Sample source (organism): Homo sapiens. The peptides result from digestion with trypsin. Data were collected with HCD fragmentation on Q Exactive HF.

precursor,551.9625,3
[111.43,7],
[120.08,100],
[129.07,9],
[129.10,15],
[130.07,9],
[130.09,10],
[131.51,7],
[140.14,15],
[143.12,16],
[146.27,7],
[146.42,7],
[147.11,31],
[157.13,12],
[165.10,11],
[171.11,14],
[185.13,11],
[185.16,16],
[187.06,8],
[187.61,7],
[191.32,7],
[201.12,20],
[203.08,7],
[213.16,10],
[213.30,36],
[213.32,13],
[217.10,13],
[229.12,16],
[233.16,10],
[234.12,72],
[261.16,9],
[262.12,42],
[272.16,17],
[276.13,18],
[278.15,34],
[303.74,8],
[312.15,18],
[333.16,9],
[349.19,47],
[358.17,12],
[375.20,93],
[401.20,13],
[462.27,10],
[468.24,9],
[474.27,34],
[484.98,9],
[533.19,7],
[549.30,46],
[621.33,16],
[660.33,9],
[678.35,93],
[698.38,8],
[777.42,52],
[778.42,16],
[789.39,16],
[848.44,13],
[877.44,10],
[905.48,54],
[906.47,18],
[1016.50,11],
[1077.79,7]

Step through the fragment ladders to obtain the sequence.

A precursor at m/z 551.9625 with charge 3+ means a neutral mass of 1652.866 Da.

y series, C-terminal end first, starting from the mass of water plus a proton (19.018):
y1 147.11: +128.09 = K
y2 278.15: +131.04 = M
y3 349.19: +71.04 = A
y4 462.27: +113.08 = L/I
y5 549.30: +87.03 = S
y6 678.35: +129.05 = E
y7 777.42: +99.07 = V
y8 848.44: +71.02 = A
y9 905.48: +57.04 = G
How far from the last y ion to MH+? 748.39 = a gap (residues unknown)

In the b series, reading runs from the N-terminus and begins at a proton (1.007):
b2 262.12: +261.11 = a mass that would fit F + N
b3 375.20: +113.08 = L/I
b4 474.27: +99.07 = V
b5 621.33: +147.06 = F
b ion 877.44: +256.11 = a mass that would fit Q + Q

b 621.33 plus y 905.48 differs from the neutral mass plus two protons by 128.07 = Q

Partial sequence: {261.11}LVFQGAVESLAMK. Read L as L or I.

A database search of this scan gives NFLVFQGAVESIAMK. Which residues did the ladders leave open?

NF weighs 261.111, for the gap of 261.11.
Its calculated mass is 1652.860 Da, and the precursor gives 1652.866.

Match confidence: 99%
Assignments: immonium F (120.08) | b3 (375.20) | y6 (678.35) | a2 (234.12) | y9 (905.48) | y7 (777.42) | y3 (349.19) | y5 (549.30) | b2 (262.12) | y2 (278.15) | b4 (474.27) | y1 (147.11) | int. SI (201.12) | int. FQ (276.13) | int. SIA (272.16) | int. AV-CO (143.12) | b5 (621.33) | int. LV-CO (185.16) | int. VE (229.12) | b7-NH3 (789.39) | y1-H2O (129.10) | int. AV (171.11) | y8 (848.44) | int. ESIA (401.20) | int. IA-CO (157.13) | b3-NH3 (358.17) | y10-NH3 (1016.50) | int. IA (185.13) | int. FL-CO (233.16) | y1-NH3 (130.09) | y4 (462.27) | int. LV (213.16) | b8 (877.44) | y6-H2O (660.33) | int. FL (261.16) | int. GA (129.07) | int. FQG (333.16)